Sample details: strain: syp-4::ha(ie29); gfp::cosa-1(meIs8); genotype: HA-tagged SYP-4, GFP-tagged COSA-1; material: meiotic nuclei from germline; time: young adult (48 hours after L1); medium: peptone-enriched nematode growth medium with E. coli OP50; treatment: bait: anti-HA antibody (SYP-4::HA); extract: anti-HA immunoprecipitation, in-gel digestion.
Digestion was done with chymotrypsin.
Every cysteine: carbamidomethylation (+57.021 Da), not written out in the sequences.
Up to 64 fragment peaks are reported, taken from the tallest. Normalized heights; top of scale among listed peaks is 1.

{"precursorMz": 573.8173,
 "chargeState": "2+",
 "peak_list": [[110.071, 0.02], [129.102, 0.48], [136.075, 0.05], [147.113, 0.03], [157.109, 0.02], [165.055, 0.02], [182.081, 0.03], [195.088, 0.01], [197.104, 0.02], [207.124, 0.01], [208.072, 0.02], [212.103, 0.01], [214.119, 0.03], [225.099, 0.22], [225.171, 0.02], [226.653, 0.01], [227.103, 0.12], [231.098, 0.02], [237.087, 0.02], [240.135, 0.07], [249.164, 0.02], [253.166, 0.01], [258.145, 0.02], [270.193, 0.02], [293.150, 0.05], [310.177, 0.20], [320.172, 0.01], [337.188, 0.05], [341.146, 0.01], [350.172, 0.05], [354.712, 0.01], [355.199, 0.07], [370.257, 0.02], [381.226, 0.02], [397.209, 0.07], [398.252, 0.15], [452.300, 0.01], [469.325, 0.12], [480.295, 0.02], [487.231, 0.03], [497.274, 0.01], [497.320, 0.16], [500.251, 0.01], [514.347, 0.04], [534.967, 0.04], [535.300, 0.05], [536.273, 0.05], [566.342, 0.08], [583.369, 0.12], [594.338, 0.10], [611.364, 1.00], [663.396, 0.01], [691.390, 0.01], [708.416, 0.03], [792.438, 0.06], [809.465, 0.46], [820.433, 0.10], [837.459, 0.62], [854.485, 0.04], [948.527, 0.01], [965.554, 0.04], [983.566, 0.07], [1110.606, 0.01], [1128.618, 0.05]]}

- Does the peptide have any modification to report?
  No reportable modification.

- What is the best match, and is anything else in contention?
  {"RIQVNPEKY": "99%"}

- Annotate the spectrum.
  Y immonium (136.075), y_1 (182.081), NP internal (212.103), VN internal (214.119), PE internal (227.103), EK-H2O internal (240.135), b_4++ (249.164), b_2-NH3 (253.166), EK internal (258.145), b_2 (270.193), y_2-NH3 (293.150), y_2 (310.177), PEK-H2O internal (337.188), NPE internal (341.146), b_6++ (354.712), PEK internal (355.199), a_3 (370.257), b_3-NH3 (381.226), b_3 (398.252), a_4 (469.325), b_4-NH3 (480.295), b_4 (497.320), y_4 (536.273), a_5 (583.369), b_5-NH3 (594.338), b_5 (611.364), b_6-NH3 (691.390), b_6 (708.416), a_7 (809.465), b_7-NH3 (820.433), b_7 (837.459), b_8-NH3 (948.527), b_8 (965.554)

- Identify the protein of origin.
  Phosphate carrier protein, mitochondrial (F01G4.6, P40614), residues 70 to 78 (other genes whose proteins hold it: 1).